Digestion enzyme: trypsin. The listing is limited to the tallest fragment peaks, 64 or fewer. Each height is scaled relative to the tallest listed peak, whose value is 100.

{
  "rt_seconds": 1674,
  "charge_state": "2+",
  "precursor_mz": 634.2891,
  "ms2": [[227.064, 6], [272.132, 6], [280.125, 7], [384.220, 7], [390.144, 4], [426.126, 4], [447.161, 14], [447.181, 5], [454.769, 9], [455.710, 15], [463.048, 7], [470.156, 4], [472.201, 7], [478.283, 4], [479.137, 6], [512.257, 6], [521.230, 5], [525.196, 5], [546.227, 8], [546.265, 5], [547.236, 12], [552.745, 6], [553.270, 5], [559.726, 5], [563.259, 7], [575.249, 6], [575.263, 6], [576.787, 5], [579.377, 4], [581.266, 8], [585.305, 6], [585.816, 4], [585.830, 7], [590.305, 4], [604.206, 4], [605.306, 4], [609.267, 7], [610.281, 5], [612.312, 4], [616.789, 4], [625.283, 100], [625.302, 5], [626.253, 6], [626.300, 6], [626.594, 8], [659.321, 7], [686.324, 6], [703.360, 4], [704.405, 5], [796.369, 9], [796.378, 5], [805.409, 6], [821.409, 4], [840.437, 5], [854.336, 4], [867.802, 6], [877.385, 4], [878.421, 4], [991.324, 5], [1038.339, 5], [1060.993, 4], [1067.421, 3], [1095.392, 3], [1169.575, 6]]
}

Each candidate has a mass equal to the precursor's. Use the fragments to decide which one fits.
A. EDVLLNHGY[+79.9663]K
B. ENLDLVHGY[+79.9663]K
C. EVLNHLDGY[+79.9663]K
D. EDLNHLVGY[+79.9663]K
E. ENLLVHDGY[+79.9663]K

Which one? D, EDLNHLVGY[+79.9663]K. Matched b and y ions per candidate: 5 for A, 6 for B, 4 for C, 11 for D and 4 for E.

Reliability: 99%
Matched peaks:
prec-H2O++: 625.283
y7++: 455.710
y3: 447.161
a5: 581.266
y4: 546.227
b4: 472.201
y5: 659.321
b5: 609.267
b2-H2O: 227.064
y8++: 512.257
prec-H3PO4++: 585.305
y6: 796.378
y2: 390.144
b8: 878.421
b7: 821.409